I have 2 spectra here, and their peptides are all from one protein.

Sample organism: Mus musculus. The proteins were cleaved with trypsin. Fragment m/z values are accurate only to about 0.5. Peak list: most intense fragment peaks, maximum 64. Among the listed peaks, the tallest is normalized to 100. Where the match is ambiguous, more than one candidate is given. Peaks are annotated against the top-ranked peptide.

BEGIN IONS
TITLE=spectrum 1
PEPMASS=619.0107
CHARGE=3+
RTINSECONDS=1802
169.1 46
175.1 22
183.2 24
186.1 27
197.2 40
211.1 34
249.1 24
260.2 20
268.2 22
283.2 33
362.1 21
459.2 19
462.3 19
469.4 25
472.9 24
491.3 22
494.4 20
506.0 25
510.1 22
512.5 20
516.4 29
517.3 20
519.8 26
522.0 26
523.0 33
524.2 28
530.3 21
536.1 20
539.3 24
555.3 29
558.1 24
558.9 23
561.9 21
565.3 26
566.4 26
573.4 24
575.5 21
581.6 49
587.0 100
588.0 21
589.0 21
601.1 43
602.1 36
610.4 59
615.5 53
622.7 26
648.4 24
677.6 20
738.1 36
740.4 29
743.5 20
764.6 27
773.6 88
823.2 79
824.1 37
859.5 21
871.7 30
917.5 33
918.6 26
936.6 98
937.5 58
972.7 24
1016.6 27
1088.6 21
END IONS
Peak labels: 260.2: y2 +IK | 615.5: y5 +PEE | 743.5: y6 +K | 917.5: y8 +SS | 1016.6: y9 +V | 738.1: y14++ | 773.6: y15++ +A | 823.2: y16++ +V | 871.7: y17++ +P | 581.6: y17+++ | 211.1: b2 +LP | 183.2: a2 | 740.4: a8
Shortlist:
1. LPVASGDKAVSSKPEEIK 0.99

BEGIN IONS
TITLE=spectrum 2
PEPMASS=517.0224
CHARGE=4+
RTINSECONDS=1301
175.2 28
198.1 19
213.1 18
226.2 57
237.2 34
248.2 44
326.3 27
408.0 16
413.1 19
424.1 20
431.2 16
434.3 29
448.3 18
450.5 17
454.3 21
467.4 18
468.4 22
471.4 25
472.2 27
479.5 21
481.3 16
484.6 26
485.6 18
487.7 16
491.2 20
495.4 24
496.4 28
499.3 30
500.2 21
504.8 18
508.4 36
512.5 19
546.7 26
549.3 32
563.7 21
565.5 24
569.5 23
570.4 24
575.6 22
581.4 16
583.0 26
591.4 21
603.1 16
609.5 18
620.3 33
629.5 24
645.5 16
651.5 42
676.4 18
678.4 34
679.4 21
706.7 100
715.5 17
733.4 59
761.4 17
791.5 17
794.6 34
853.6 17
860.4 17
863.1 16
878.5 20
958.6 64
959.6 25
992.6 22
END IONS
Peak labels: 248.2: y2 +TK | 434.3: y4 +SV | 549.3: y5 +D | 678.4: y6 +E | 791.5: y7 +I | 878.5: y8 +S | 992.6: y9 +N | 715.5: y13++ | 794.6: y15++ +SA | 863.1: y16++ +H | 651.5: y18+++ +KV | 676.4: b7-NH3 | 565.5: y10++ or b5
Shortlist:
1. IKVHSAGDKHNSIEDSVTK 0.99

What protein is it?
Cyclin-T1 (Ccnt1, Q9QWV9).

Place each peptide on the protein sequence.
LPVASGDKAVSSKPEEIK (463-480), IKVHSAGDKHNSIEDSVTK (483-501).

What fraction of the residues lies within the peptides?
The protein has 724 residues and they cover 37 of them (5%).